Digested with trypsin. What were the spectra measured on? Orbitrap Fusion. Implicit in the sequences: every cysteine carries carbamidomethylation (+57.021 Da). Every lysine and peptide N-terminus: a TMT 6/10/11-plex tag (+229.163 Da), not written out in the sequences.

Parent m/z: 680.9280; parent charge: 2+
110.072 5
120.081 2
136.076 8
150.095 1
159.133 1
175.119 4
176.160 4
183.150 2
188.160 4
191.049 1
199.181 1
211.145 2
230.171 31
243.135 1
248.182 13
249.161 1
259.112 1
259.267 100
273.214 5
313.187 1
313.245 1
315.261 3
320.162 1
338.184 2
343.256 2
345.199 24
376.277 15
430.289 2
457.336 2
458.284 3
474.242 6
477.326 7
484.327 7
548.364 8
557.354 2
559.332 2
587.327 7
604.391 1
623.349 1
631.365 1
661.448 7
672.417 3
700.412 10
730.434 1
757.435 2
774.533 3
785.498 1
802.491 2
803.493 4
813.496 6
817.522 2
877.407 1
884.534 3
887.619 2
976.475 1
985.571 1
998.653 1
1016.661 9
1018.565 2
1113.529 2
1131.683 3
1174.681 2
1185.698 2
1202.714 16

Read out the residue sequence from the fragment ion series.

With a charge of 2+, the precursor at m/z 680.9280 amounts to 1359.841 Da as a neutral molecule.

Start at 19.018 (water plus a proton) and follow the y series from the C-terminus:
y1 376.277: +357.259 = K(+229.16)
y2 477.326: +101.049 = T
y3 548.364: +71.038 = A
y4 661.448: +113.084 = L/I
y5 774.533: +113.085 = L/I
y6 887.619: +113.086 = L/I
y7 1016.661: +129.042 = E
Subtract the last y ion from the whole peptide (MH+): 344.19 = maybe D, after taking off the terminal +229.16

b ions: N-terminus first, starting mass one proton (1.007):
b1 345.199: +344.192 = maybe D, after taking off the terminal +229.16
b2 474.242: +129.043 = E
b3 587.327: +113.085 = L/I
b4 700.412: +113.085 = L/I
b5 813.496: +113.084 = L/I
b6 884.534: +71.038 = A
Gap from the last b ion to MH+ - H2O: 458.30 = a gap, perhaps K(+229.16) + T

Reading, N- to C-terminus: <344.192>ELLLATK (unresolved stretches are given as masses). L is written for L/I.

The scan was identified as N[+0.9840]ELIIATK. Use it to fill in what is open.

Gap 344.192 -> [+229.1629]-N[+0.9840] (344.190)
Whole peptide: calculated 1359.838 Da, measured 1359.841.

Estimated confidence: very high
Ion assignments:
m/z 230.171: whole tag
m/z 345.199: b1
m/z 376.277: y1
m/z 474.242: b2
m/z 477.326: y2
m/z 548.364: y3
m/z 559.332: a3
m/z 587.327: b3
m/z 661.448: y4
m/z 672.417: precursor-NH3++
m/z 700.412: b4
m/z 774.533: y5
m/z 785.498: a5
m/z 813.496: b5
m/z 884.534: b6
m/z 887.619: y6
m/z 998.653: y7-H2O
m/z 1016.661: y7